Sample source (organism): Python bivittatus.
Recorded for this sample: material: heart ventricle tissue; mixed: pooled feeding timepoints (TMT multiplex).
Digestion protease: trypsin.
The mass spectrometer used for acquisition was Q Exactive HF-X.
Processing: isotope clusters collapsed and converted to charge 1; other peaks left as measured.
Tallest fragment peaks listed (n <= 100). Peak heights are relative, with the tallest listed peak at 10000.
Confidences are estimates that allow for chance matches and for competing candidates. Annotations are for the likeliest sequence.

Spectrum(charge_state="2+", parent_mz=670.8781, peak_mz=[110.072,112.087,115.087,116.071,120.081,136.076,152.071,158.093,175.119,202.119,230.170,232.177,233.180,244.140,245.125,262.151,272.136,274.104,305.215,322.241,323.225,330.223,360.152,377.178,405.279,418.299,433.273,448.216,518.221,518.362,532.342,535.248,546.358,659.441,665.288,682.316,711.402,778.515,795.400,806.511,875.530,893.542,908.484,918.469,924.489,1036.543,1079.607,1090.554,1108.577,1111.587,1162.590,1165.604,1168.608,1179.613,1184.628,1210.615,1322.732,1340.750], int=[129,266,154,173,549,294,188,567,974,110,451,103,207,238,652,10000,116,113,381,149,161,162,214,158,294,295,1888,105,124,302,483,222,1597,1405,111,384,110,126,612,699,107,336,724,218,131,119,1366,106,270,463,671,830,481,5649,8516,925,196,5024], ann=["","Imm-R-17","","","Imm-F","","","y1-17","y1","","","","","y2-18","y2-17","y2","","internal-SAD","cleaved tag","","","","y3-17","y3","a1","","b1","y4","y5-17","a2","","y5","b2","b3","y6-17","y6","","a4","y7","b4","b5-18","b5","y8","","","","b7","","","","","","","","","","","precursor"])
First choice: (+304.21)-QILFSADSR, probability 0.99
Modified residues: a TMTpro tag on the N-terminus; Molecular formula: C53[13C]7H98N14[15N]2O18; Theoretical neutral mass: 1339.7421 Da; Precursor error: -0.3 ppm; Explained intensity: 57%; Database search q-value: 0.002; Taxon: Python bivittatus; Stretches of unproven order: none